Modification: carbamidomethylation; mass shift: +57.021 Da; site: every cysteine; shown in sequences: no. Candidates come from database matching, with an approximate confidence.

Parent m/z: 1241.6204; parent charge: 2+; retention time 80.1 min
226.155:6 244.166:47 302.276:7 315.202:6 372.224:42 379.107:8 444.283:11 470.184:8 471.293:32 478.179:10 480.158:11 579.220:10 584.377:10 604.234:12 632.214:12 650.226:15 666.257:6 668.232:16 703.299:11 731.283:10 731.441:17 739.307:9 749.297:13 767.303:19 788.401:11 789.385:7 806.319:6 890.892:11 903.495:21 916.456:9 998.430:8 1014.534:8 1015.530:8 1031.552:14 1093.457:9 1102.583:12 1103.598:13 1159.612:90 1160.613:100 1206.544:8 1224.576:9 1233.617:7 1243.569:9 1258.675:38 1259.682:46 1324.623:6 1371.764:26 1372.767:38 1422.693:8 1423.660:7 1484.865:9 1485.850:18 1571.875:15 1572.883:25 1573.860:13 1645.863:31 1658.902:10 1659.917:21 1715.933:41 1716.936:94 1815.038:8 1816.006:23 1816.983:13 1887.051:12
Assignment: TSTCM[+15.9949]AVGSSLLVGAQGDFIVGAPK
Confidence in the match: 0.99
Runners-up: none found
Precursor error: +0.8 ppm
Taxon: Ectocarpus siliculosus
Order not fixed by the main ion series: T1-A6, G17-D18, P24-K25
Peaks accounted for:
226.155 6 y2-H2O
244.166 47 y2
302.276 7 none
315.202 6 y3
372.224 42 y4
379.107 8 CM[+15.9949]A internal
444.283 11 none
470.184 8 none
471.293 32 y5
478.179 10 CM[+15.9949]AV internal
480.158 11 TCM[+15.9949]A internal
579.220 10 none
584.377 10 y6
604.234 12 none
632.214 12 none
650.226 15 b6-H2O
666.257 6 none
668.232 16 b6
703.299 11 none
731.283 10 none
731.441 17 y7
739.307 9 a7
749.297 13 b7-H2O
767.303 19 b7
788.401 11 none
789.385 7 none
806.319 6 b8-H2O
890.892 11 none
903.495 21 y9
916.456 9 none
998.430 8 none
1014.534 8 y10-NH3
1015.530 8 y10-NH3 isotope
1031.552 14 y10
1093.457 9 b11-H2O
1102.583 12 y11
1103.598 13 none
1159.612 90 y12
1160.613 100 y12 isotope
1206.544 8 b12-H2O
1224.576 9 b12
1233.617 7 none
1243.569 9 none
1258.675 38 y13
1259.682 46 y13 isotope
1324.623 6 none
1371.764 26 y14
1372.767 38 y14 isotope
1422.693 8 none
1423.660 7 none
1484.865 9 y15
1485.850 18 none
1571.875 15 y16
1572.883 25 y16 isotope
1573.860 13 none
1645.863 31 none
1658.902 10 y17
1659.917 21 none
1715.933 41 y18
1716.936 94 none
1815.038 8 none
1816.006 23 none
1816.983 13 none
1887.051 12 none

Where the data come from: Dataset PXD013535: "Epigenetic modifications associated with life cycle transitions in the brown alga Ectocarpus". Derived from Ectocarpus siliculosus. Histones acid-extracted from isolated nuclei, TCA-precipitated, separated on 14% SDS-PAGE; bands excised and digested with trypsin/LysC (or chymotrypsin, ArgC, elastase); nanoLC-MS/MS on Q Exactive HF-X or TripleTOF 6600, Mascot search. Recorded for this sample: strain: Ec32; material: histones from isolated nuclei; extract: acid-extracted histones, SDS-PAGE gel band, protease digest. The enzyme used for digestion was trypsin. Acquisition details: instrument Q Exactive HF-X, fragmentation HCD.